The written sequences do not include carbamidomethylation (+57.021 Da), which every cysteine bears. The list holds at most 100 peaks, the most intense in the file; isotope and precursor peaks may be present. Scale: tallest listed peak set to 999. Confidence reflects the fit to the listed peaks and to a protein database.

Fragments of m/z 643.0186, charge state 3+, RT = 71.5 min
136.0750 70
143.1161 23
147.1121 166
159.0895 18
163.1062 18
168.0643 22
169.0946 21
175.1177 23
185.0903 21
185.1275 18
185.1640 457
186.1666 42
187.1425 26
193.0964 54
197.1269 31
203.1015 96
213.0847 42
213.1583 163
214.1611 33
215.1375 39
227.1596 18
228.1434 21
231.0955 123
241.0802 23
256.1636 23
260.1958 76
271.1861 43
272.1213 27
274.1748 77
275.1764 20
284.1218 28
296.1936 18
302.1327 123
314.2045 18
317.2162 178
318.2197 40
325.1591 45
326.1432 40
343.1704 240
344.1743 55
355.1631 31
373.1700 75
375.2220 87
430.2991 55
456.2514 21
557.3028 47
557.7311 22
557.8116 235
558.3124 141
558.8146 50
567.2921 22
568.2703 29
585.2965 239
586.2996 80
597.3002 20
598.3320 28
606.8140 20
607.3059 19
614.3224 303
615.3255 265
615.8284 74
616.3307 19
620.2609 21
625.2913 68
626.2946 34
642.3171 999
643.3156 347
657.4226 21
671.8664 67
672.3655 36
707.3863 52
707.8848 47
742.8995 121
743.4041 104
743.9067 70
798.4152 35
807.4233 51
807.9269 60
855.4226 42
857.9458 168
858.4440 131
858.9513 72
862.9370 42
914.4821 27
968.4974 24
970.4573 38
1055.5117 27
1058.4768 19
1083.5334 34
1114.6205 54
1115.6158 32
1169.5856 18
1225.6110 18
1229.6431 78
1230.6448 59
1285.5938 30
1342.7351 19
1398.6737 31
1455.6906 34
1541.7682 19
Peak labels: y1 (147.1121) | internal AI (185.1275) | a2 (185.1640) | a2 isotope (186.1666) | internal LT-CO (187.1425) | internal LT-H2O (197.1269) | internal TE-CO (203.1015) | internal TE-H2O (213.0847) | b2 (213.1583) | b2 isotope (214.1611) | internal LT (215.1375) | internal TE (231.0955) | internal AAI (256.1636) | y2 (260.1958) | internal EAA (272.1213) | internal TEA-H2O (284.1218) | b3-H2O (296.1936) | internal TEA (302.1327) | b3 (314.2045) | y3 (317.2162) | y3 isotope (318.2197) | internal GRE-H2O (325.1591) | internal GRE (343.1704) | internal GRE isotope (344.1743) | internal TEAA (373.1700) | y4 (430.2991) | y10^2 (557.8116) | y10^2 isotope (558.3124) | y10^2 2nd isotope (558.8146) | y11-NH3^2 (606.8140) | y6 (657.4226) | y12^2 (671.8664) | y12^2 isotope (672.3655) | y13^2 (707.3863) | y13^2 isotope (707.8848) | y14^2 (742.8995) | y14^2 isotope (743.4041) | y14^2 2nd isotope (743.9067) | y15-H2O^2 (798.4152) | y15^2 (807.4233) | y15^2 isotope (807.9269) | y16^2 (857.9458) | y16^2 isotope (858.4440) | y16^2 2nd isotope (858.9513) | y17^2 (914.4821) | y10 (1114.6205) | y10 isotope (1115.6158) | y11 (1229.6431) | y11 isotope (1230.6448) | y12 (1342.7351)
Suggested sequence: VLTEAAIN[Deamidated]GREDNLLGLK
Chance of being right: 99%
Mods: deamidation on N8; Elemental formula: C83H143N23O29; Calculated mass: 1926.0422 Da; Precursor mass error: -4.3 ppm; Share of listed intensity explained: 52%; Bond coverage: 13 of 17; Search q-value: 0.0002; Neutral mass: 1926.034 Da; Stretches of unproven order: G9-D12, N13-L14

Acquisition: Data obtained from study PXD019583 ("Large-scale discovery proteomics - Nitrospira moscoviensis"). The sample under study is from Nitrospira moscoviensis. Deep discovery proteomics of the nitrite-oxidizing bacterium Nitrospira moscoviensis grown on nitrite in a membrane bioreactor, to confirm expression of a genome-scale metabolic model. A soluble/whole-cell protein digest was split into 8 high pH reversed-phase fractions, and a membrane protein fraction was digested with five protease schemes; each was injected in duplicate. Recorded for this sample: run type: fraction series; strain: M-1; genome: NZ_CP011801.1; material: cells; medium: NOB mineral salts medium with nitrite; setting: membrane bioreactor, steady state; extract: soluble protein fraction, high pH reversed-phase fractionated; fraction: high pH fraction 4. The protease used was trypsin. The instrument used was Q Exactive.